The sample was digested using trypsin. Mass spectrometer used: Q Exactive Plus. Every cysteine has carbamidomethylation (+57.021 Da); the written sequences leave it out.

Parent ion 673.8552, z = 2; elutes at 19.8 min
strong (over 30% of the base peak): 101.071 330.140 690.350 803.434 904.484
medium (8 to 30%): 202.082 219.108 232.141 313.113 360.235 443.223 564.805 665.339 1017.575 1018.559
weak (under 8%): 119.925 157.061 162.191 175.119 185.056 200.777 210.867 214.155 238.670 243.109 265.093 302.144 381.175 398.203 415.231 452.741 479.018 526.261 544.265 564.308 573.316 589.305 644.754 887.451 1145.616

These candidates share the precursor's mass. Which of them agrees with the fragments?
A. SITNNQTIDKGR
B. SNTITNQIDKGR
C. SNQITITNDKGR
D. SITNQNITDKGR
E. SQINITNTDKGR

It's C: SNQITITNDKGR. Matching b and y ions: 3 for A, 6 for B, 14 for C, 5 for D and 7 for E.

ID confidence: firm, 99%
Annotated peaks: y1 at 175.119; y2 at 232.141; y3 at 360.235; y5 at 589.305; y6 at 690.350; y7 at 803.434; y8 at 904.484; y8^2 at 452.741; y9 at 1017.575; y10 at 1145.616; y10^2 at 573.316; b2 at 202.082; b3 at 330.140; b4 at 443.223; y8-17 at 887.451; y10-18^2 at 564.308; y10-17^2 at 564.805; b2-17 at 185.056; b3-17 at 313.113; b5-18 at 526.261; a3 at 302.144; a4 at 415.231; precursor-17^2 at 665.339; int(NQ) at 243.109; Imm-Q at 101.071